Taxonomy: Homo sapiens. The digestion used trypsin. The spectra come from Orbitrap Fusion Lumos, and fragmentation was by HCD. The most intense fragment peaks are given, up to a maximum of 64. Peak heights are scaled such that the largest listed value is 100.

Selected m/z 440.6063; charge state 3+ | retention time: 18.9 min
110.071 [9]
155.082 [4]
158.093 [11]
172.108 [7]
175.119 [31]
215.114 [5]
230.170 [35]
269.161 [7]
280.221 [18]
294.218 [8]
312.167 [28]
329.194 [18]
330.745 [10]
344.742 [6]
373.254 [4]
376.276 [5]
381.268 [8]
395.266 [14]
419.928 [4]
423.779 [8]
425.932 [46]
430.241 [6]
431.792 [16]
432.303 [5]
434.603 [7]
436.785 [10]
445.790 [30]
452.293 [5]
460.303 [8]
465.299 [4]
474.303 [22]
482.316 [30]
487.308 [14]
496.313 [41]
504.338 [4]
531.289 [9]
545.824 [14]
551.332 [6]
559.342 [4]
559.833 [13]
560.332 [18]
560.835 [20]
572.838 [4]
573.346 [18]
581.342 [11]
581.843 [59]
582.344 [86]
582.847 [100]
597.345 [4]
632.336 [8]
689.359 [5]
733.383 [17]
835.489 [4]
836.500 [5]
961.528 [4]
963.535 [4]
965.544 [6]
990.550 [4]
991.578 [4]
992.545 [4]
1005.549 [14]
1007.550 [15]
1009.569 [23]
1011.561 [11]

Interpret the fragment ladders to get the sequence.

Neutral precursor mass: 1318.797 Da, from m/z 440.6063 at charge 3+.

y series, read from the C-terminus, beginning at water plus a proton (19.018):
y1 175.119: +156.101 = R
y3 329.194: +154.075 = a gap, perhaps G + P
y4 430.241: +101.047 = T
y5 531.289: +101.048 = T
y6 632.336: +101.047 = T
y7 733.383: +101.047 = T
Gap from the last y ion to MH+: 586.42 = K(+229.16) with the terminal +229.16

These steps get as far as [+229.1629]-K[+229.1629]TTTT{154.075}R, leaving the gaps open.

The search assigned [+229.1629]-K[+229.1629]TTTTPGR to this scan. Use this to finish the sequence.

Gap 154.075 -> PG (154.074)
Peptide mass: 1318.797 Da (calculated).

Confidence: 0.99
Interpreted peaks:
  158.09 y1-NH3
  175.12 y1
  215.11 y2-NH3
  230.17 cleaved tag
  294.22 b1 2+
  312.17 y3-NH3
  329.19 y3
  344.74 b2 2+
  395.27 b3 2+
  430.24 y4
  434.60 precursor-H2O 3+
  436.79 b4-H2O 2+
  445.79 b4 2+
  487.31 b5-H2O 2+
  496.31 b5 2+
  531.29 y5
  573.35 b7 2+
  632.34 y6
  733.38 y7